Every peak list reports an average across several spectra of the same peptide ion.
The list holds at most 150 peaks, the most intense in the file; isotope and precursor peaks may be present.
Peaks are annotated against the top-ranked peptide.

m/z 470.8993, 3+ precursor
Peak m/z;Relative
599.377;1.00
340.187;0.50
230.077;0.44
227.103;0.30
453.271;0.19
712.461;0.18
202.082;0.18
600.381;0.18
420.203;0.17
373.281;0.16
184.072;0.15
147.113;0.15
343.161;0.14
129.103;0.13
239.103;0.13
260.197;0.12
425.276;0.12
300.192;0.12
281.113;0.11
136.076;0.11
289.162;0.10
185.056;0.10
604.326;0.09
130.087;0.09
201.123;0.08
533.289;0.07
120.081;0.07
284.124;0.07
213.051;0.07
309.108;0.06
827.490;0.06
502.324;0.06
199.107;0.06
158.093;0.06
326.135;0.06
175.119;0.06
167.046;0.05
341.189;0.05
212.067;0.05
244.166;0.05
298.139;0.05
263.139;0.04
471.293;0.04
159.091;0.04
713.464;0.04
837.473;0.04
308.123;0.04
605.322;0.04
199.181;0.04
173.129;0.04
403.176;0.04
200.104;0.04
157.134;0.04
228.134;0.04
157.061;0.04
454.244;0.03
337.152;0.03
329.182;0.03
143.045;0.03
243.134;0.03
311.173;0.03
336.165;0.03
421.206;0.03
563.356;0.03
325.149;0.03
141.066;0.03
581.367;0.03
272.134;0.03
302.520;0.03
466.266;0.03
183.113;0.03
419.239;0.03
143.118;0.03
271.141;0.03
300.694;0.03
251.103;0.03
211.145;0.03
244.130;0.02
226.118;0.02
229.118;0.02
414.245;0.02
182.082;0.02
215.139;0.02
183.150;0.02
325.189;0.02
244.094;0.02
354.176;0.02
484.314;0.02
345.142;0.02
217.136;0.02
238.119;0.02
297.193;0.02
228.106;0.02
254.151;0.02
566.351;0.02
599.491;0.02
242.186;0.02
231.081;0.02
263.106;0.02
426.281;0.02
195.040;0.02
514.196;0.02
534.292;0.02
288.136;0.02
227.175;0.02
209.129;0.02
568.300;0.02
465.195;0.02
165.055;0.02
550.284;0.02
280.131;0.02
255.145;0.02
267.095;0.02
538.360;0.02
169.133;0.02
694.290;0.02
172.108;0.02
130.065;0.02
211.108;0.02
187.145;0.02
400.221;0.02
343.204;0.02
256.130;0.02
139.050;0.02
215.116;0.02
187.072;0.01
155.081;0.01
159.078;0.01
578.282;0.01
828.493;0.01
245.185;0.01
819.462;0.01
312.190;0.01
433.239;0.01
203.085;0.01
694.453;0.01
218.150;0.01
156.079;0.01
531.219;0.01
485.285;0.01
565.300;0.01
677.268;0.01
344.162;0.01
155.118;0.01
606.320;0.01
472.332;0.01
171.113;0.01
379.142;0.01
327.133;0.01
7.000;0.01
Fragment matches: 175.12 is y1, 289.16 is y3, 420.20 is y4, 533.29 is y5, 604.33 is y6, 288.14 is b2, 531.22 is b4, 694.29 is b5, 158.09 is y1-17, 215.12 is y2-17, 272.13 is y3-17, 403.18 is y4-17, 514.20 is b4-17, 136.08 is immonium Y, 159.09 is immonium W, 421.21 is y4 13C, 534.29 is y5 13C, 605.32 is y6 13C, 606.32 is y6 13C2
Proposed sequence: WTQDYIAIMGGR [90%]
Chemical formula: C63H95N17O18S
Backbone bonds with an ion: 8 of 11

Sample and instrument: Species of origin: Escherichia coli. Ion dissociation was performed by HCD.